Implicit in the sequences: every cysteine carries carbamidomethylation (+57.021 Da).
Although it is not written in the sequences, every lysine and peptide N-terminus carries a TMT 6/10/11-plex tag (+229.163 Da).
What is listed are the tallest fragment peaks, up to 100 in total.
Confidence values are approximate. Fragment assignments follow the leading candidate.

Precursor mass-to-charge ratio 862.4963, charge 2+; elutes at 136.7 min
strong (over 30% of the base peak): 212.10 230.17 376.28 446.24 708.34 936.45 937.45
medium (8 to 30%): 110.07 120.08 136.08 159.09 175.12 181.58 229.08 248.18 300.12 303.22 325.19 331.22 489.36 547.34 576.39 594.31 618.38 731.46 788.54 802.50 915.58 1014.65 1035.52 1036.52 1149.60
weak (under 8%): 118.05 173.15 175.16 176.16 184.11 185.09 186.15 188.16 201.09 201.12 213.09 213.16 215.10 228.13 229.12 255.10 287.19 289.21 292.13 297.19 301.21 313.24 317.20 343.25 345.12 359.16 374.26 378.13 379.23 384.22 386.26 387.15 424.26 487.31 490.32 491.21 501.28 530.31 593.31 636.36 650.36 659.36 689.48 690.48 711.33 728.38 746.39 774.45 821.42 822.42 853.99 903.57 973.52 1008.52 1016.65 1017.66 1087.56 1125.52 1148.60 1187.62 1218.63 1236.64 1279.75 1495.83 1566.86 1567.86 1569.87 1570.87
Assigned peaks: y1 = 376.28, y2 = 489.36, y3 = 576.39, y4 = 689.48, y5 = 788.54, y6 = 903.57, y7 = 1016.65, b1 = 331.22, b2 = 446.24, b3 = 593.31, b4 = 708.34, b5 = 821.42, b6 = 936.45, b7 = 1035.52, b8 = 1148.60, y5-NH3^2 = 386.26, a1 = 303.22, int(DFD) = 378.13, int(DFDL) = 491.21, immonium F = 120.08, cleaved tag = 230.17
Leading candidate: TDFDLDVISLK - 99%
Chemical formula: C73[13C]8H132N14[15N]2O24; Backbone bonds with an ion: 10 of 10; Source protein: Glutamate receptor ionotropic, kainate 2 (Grik2, P39087); Location: 385-395; Protein's organism: Mus musculus

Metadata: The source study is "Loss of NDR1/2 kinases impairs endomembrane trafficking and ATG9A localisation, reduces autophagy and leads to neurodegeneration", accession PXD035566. The material is from Mus musculus. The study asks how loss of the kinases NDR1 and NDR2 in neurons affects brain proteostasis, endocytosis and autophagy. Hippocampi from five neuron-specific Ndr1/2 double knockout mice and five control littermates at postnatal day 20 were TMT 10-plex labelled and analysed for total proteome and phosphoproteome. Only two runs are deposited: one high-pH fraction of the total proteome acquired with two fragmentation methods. Recorded for this sample: strain: C57BL/6J background; material: hippocampus; time: postnatal day 20; extract: total proteome (phospho-enrichment flow-through), high-pH reversed-phase fraction; tmt mix: 5 control and 5 Ndr1/2 double knockout hippocampi; fraction: high-pH fraction 4. Proteins were cut into peptides with trypsin. Acquisition details: instrument Orbitrap Eclipse, fragmentation HCD.